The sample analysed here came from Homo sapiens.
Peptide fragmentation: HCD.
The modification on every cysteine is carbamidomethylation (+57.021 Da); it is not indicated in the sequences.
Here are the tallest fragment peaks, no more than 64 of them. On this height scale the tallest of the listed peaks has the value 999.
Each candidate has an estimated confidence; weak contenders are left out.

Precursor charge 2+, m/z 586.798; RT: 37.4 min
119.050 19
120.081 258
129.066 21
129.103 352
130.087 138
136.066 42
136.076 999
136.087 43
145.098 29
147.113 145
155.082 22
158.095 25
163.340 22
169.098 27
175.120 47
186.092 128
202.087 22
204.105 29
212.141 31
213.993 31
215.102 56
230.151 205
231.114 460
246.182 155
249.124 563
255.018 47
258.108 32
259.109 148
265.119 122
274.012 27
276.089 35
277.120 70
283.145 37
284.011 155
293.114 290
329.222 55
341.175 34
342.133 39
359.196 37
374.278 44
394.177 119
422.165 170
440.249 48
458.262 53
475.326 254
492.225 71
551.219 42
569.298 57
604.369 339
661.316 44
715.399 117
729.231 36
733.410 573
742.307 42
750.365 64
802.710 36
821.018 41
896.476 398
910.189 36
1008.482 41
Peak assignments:
147.113  y1 +K
246.182  y2 +V
374.278  y3 +K
475.326  y4 +T
604.369  y5 +E
733.410  y6 +E
896.476  y7 +Y
277.120  b2 +EF
129.103  y1-H2O
130.087  y1-NH3
715.399  y6-H2O
259.109  b2-H2O
551.219  b4-H2O
249.124  a2
212.141  internal TK-H2O
230.151  internal TK
265.119  internal YE-CO
293.114  internal YE
329.222  internal TKV
359.196  internal ETK
458.262  internal ETKV
120.081  immonium F
136.076  immonium Y
Leading candidate: EFYEETKVK
Confidence: confident, 99%
Formula: C54H81N11O18 | Calculated mass: 1171.5761 Da | Share of listed intensity explained: 71% | Bond coverage: 7 of 8 | Species: Homo sapiens | Precursor neutral mass: 1171.581 Da | Order not fixed by the main ion series: E1-F2